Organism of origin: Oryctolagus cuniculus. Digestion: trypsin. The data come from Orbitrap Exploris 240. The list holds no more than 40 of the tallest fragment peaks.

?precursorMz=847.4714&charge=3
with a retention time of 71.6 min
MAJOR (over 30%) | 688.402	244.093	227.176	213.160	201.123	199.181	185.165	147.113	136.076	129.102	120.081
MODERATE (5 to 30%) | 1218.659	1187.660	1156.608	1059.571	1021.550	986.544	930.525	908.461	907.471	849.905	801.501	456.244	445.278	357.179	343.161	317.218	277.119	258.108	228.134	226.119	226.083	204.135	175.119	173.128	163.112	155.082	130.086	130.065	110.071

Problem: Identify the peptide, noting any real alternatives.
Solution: IVQDLTQEIEALKEEIGSVQLGK
Match confidence: probable

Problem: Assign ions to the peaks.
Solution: [(147.113, "y1 +K"), (204.135, "y2 +G"), (317.218, "y3 +L"), (445.278, "y4 +Q"), (688.402, "y7 +GSV"), (930.525, "y9 +EI"), (1059.571, "y10 +E"), (1187.660, "y11 +K"), (986.544, "y18++"), (213.160, "b2 +IV"), (456.244, "b4 +QD"), (129.102, "y1-H2O"), (130.086, "y1-NH3"), (185.165, "a2"), (343.161, "internal VQD"), (357.179, "internal QDL")]

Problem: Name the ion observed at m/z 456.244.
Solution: mz=456.244; ion=b4; description=the first 4 residues (IVQD), charge 1+

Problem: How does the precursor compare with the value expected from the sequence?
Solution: m/z calculated: 847.4654. Resulting error: +7.0 ppm.